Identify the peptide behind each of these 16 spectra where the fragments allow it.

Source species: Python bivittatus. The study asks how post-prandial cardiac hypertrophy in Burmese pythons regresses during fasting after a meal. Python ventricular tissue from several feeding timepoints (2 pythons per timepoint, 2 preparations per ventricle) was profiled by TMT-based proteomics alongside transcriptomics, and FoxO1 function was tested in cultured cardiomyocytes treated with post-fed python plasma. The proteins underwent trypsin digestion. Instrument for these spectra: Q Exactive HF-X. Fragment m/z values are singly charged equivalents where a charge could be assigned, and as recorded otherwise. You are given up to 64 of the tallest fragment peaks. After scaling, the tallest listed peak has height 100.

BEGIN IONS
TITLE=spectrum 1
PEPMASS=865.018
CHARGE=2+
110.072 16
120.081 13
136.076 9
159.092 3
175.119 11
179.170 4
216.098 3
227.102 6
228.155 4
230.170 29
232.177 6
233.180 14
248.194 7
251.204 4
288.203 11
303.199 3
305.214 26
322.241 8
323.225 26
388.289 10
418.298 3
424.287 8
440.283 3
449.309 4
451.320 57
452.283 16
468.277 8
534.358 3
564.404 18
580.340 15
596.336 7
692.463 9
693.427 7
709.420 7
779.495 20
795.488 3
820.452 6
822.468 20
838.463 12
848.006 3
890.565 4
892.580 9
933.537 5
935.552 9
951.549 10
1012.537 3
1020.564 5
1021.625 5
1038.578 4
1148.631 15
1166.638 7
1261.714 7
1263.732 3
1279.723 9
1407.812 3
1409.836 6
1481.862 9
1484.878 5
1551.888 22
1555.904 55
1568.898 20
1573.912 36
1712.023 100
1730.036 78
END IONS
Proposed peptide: unidentified

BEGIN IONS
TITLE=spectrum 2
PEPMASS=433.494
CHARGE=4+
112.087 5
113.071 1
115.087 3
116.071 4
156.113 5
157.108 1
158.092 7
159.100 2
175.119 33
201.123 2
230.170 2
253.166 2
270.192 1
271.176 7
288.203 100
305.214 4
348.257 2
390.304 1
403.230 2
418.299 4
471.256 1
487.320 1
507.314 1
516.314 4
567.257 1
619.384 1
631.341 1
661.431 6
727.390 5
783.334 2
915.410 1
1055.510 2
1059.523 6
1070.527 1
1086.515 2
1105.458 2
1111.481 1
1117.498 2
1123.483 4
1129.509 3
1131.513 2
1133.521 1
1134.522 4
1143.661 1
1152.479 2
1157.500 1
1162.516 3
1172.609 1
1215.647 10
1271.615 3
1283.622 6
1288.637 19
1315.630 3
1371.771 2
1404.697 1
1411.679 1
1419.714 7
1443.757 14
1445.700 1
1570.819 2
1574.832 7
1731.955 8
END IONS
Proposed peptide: no reliable match

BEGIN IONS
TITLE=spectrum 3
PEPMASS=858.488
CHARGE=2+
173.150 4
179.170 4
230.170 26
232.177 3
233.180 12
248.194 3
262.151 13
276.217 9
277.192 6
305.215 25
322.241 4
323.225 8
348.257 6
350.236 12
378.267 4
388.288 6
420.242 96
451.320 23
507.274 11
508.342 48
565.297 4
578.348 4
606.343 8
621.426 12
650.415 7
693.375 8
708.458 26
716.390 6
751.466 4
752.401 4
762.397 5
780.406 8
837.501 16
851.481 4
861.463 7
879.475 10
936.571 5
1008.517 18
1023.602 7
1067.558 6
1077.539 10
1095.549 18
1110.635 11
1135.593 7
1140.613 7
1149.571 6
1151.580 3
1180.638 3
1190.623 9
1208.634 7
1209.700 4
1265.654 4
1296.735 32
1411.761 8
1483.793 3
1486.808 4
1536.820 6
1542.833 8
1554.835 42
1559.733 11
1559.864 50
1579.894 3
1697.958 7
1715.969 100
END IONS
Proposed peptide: unknown

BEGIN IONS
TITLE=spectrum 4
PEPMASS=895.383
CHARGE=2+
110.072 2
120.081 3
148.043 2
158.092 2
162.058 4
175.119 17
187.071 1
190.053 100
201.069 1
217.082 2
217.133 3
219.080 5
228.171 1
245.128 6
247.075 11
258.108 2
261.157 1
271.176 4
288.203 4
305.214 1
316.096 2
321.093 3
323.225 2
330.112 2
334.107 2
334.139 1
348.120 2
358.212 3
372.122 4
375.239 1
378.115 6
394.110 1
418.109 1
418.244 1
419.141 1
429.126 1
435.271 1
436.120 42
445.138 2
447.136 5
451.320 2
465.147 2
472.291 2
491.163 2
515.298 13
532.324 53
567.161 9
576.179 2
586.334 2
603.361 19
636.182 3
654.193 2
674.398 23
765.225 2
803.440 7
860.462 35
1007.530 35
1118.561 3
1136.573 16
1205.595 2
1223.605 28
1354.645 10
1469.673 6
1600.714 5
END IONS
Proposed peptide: no reliable match

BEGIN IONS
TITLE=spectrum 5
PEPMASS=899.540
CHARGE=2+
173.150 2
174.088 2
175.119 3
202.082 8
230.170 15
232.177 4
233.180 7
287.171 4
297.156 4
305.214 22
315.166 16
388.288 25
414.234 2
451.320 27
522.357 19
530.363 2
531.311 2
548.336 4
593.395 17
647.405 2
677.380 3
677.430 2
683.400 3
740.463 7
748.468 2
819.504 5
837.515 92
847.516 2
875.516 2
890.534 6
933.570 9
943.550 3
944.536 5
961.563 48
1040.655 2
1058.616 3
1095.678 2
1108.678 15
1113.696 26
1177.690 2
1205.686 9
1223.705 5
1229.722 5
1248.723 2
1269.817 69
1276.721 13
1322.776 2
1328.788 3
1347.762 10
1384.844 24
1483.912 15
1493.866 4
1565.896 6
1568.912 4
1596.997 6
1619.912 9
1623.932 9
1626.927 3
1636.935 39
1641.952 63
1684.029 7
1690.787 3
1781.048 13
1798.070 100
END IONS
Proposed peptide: (+304.21)-NGLNLELFAAK(+304.21), likely
Peak labels: tag ion at 305.214; y1 at 451.320; y2 at 522.357; y7^2 at 548.336; y3 at 593.395; y4 at 740.463; precursor-18^2 at 890.534; b7 at 1058.616; y7 at 1095.678; a8 at 1177.690; b8 at 1205.686; a9 at 1248.723; b9 at 1276.721; b10 at 1347.762; precursor at 1798.070

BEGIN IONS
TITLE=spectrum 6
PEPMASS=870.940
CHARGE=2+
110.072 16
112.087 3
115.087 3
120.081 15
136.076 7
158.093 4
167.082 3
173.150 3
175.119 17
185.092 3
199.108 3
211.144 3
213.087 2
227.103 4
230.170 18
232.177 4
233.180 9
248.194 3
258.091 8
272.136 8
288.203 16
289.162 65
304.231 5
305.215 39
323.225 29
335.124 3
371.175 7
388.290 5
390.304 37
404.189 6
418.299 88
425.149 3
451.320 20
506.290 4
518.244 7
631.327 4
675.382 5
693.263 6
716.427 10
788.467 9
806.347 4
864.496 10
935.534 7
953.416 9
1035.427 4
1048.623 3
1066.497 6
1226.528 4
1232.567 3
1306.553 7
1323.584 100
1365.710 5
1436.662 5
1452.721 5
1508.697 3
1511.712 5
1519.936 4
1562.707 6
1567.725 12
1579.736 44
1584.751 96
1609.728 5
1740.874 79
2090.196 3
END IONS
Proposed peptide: unidentified

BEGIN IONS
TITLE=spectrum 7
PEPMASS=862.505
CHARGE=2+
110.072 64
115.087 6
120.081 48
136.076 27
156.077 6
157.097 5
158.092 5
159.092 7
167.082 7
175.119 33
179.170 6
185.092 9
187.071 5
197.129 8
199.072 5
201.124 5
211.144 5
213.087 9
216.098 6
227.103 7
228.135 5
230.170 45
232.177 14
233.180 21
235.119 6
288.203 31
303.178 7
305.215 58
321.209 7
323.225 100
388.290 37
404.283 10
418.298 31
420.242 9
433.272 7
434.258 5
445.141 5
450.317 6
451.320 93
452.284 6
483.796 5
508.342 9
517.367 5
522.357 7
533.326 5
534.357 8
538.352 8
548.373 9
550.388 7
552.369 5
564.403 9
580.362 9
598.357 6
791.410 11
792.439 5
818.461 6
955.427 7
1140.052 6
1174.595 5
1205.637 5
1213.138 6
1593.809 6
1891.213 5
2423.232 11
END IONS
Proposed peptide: unassigned

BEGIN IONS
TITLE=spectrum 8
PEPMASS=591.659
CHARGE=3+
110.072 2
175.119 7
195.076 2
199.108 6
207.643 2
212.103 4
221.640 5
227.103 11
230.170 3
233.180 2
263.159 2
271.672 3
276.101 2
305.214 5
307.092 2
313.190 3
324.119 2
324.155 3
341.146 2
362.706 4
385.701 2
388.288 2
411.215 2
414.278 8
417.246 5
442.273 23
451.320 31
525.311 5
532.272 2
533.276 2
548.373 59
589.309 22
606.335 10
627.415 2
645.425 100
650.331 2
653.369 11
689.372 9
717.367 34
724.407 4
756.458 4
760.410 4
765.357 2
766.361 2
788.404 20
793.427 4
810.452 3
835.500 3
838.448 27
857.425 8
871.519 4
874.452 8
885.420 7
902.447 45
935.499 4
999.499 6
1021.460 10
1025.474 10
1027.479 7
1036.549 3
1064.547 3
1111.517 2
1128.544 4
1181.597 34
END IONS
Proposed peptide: unassigned

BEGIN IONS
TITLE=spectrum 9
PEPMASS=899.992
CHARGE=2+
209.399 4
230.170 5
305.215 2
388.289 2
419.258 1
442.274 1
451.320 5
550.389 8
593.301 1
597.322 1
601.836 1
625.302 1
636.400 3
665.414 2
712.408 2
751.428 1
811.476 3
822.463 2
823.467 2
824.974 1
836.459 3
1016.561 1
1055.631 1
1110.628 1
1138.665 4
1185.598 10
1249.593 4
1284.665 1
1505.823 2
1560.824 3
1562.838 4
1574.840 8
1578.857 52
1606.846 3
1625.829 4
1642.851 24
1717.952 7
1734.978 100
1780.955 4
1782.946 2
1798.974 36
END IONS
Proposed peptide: (+304.21)-YEM(+15.99)RPHDVK(+304.21), probable
Chemical formula: C67[13C]14H129N17[15N]4O22S
Cleavages seen: 5 of 8
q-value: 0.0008
Protein match: D-beta-hydroxybutyrate dehydrogenase, mitochondrial (BDH1, A0A9F5JFF0)
Protein's organism: Python bivittatus
Stretches of unproven order: Y1-E2, R4-H6
Peak labels: tag ion at 305.215; y1 at 451.320; y2 at 550.389; b2 at 597.322; y7^2 at 601.836; b7^2 at 625.302; y3 at 665.414; b4-64 at 836.459; y6 at 1055.631; y7-64 at 1138.665; b7-64 at 1185.598; b7 at 1249.593; b8-64 at 1284.665; precursor at 1798.974

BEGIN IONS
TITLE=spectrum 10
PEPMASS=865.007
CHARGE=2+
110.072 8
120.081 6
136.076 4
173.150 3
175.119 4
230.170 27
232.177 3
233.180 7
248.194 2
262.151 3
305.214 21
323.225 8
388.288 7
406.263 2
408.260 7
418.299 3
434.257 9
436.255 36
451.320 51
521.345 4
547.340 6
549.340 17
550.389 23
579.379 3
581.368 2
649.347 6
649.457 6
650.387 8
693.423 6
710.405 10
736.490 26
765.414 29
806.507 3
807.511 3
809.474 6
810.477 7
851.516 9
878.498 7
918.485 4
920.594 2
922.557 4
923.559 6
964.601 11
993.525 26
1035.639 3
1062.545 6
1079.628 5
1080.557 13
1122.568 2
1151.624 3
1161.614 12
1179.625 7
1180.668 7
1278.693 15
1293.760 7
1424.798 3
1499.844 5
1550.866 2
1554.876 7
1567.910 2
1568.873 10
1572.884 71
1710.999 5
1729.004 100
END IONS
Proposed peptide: (+304.21)-MITDLDSVVK(+304.21), confident
Chemical formula: C64[13C]14H135N13[15N]4O23S
Cleavages seen: 9 of 9
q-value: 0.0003
Protein match: MICOS complex subunit MIC60 (IMMT, A0A9F2RAL8)
Protein's organism: Python bivittatus
Stretches of unproven order: none
Peak labels: tag ion at 305.214; a1 at 408.260; b1 at 436.255; y1 at 451.320; a2 at 521.345; b2 at 549.340; y2 at 550.389; y3 at 649.457; b3 at 650.387; y4 at 736.490; b4 at 765.414; y5 at 851.516; b5 at 878.498; y6 at 964.601; b6 at 993.525; b7-18 at 1062.545; y7 at 1079.628; b7 at 1080.557; a8 at 1151.624; b8-18 at 1161.614; b8 at 1179.625; y8 at 1180.668; b9 at 1278.693; y9 at 1293.760; precursor at 1729.004

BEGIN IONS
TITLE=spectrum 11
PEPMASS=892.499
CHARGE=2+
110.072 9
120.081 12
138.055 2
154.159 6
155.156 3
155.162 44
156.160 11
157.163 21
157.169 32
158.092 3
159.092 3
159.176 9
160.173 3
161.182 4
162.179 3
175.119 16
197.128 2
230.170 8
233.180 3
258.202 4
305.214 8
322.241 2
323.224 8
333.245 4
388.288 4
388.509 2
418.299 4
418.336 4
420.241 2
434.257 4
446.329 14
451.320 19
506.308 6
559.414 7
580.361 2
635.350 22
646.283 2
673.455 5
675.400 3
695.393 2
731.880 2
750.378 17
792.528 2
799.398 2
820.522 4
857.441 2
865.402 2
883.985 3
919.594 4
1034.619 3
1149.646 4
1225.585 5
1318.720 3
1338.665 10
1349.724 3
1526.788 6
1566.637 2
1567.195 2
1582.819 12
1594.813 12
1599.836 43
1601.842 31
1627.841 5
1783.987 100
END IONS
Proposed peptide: unknown

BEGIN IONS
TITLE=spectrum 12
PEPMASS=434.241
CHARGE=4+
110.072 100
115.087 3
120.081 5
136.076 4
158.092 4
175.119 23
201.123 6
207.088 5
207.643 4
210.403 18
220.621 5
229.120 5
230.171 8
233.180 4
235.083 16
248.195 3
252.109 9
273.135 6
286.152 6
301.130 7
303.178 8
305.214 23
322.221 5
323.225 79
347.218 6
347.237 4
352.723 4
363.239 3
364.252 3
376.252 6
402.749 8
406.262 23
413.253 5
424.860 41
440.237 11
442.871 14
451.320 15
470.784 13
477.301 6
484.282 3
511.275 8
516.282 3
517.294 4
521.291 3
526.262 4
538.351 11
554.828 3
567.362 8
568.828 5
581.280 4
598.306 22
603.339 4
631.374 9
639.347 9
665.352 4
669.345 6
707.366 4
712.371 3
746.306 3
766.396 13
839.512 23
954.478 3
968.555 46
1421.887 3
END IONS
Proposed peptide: unknown

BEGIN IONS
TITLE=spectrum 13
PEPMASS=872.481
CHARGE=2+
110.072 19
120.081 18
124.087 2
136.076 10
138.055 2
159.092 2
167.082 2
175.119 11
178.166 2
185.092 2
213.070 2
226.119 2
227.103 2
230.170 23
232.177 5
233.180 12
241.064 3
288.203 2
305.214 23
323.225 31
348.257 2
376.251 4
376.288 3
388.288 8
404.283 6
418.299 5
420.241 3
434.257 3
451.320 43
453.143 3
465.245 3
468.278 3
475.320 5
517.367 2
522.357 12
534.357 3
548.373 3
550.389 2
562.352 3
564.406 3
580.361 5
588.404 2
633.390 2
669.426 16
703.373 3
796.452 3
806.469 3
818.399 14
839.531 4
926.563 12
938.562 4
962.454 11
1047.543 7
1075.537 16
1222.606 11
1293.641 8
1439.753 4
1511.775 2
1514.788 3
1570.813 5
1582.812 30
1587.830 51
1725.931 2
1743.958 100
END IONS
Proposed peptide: unassigned

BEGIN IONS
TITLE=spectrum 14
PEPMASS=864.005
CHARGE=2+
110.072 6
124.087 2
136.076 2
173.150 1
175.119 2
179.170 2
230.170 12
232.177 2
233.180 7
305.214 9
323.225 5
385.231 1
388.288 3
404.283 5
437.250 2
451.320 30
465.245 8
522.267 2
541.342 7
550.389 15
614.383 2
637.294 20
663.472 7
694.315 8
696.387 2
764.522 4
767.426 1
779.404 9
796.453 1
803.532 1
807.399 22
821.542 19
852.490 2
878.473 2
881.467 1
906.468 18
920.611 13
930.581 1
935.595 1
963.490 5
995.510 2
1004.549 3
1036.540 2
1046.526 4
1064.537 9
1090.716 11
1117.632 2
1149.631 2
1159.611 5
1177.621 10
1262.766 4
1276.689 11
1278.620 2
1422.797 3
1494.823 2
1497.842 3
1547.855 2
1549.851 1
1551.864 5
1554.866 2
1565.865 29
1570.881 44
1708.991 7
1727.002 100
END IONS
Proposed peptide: not identified

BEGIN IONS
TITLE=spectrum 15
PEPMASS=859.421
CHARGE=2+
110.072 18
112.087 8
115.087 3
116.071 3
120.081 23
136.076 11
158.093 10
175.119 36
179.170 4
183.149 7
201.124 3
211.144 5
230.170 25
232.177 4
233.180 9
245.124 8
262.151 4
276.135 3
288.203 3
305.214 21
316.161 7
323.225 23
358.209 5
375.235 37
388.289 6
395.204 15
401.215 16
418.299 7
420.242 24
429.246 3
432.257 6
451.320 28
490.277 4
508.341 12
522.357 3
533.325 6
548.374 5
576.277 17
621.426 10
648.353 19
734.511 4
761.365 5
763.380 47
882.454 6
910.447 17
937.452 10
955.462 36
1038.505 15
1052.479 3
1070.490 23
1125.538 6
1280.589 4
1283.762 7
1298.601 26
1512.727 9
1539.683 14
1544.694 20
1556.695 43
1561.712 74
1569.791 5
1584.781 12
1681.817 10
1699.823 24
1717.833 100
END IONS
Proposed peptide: no peptide assigned

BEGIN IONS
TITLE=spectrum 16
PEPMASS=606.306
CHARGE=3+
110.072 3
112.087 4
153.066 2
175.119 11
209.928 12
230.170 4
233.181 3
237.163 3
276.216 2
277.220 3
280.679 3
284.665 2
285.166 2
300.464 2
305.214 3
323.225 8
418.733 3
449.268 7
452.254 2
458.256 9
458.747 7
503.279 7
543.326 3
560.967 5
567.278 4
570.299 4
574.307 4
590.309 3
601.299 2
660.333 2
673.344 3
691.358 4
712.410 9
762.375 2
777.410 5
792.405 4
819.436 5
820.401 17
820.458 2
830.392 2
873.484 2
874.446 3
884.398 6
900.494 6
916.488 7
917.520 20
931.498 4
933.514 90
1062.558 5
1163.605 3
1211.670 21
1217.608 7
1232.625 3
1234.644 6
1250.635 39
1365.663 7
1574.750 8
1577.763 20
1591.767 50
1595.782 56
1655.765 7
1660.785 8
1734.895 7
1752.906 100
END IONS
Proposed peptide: no peptide assigned